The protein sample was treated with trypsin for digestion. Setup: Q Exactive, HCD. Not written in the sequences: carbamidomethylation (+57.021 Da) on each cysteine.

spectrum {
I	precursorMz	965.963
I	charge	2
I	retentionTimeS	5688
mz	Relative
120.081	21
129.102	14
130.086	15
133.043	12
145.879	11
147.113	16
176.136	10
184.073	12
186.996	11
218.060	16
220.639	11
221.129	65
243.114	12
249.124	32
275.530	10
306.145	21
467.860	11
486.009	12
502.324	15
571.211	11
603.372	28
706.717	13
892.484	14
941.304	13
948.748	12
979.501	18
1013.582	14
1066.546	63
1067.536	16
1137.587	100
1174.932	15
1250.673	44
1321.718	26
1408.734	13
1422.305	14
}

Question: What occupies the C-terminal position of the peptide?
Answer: K, lysine.

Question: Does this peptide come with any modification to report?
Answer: No, nothing to report.

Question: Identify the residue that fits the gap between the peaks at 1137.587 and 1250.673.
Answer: The observed gap, 113.086, agrees with the residue mass of leucine or isoleucine (L/I), 113.084.

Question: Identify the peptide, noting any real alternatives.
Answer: TFGCGSAIASSSMATEIIK, probability 99%

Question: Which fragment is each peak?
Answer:
1137.587: y11
221.129: a2
1066.546: y10
1250.673: y12
249.124: b2
603.372: y5
1321.718: y13
306.145: b3
120.081: imm. F
979.501: y9
218.060: internal GC
147.113: y1
502.324: y4
130.086: y1-NH3
892.484: y8
129.102: y1-H2O
1408.734: y14
133.043: imm. C(cam)

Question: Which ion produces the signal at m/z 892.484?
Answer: mz=892.484; ion=y8; description=the last 8 residues (SMATEIIK), charge 1+